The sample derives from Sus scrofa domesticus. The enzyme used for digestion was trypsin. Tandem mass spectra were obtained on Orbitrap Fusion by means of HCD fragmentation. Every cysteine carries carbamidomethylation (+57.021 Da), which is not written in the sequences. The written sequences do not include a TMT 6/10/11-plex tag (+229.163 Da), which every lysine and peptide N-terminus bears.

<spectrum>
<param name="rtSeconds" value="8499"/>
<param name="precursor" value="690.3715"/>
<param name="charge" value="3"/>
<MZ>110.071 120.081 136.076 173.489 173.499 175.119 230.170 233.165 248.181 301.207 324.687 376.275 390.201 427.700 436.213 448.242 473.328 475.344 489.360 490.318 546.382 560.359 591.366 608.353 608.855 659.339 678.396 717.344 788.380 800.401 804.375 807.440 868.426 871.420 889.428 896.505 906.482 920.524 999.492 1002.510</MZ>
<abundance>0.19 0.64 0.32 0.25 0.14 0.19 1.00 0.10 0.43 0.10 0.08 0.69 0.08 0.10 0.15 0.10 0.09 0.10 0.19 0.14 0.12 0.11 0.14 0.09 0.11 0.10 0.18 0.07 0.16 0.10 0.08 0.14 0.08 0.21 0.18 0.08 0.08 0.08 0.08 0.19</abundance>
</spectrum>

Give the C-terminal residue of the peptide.
Lysine [K].

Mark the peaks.
imm F = 120.081; tag ion = 230.170; y1 = 376.275; int. FLE = 390.201; b2 = 448.242; y2 = 490.318; y3 = 591.366; b4 = 659.339; y4 = 678.396; b5 = 788.380; y5 = 807.440; b6-18 = 871.420; b6 = 889.428; y6 = 920.524; b7 = 1002.510

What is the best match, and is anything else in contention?
  MSPNETLFLESTNK, 99%

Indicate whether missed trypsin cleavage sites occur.
Missed cleavages: none.

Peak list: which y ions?
y1, y2, y3, y4, y5 and y6.

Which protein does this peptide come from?
Ras-related GTP-binding protein (RRAGD, A0A4X1VE91), residues 152 to 165; the same sequence is also encoded elsewhere (other genes: 4).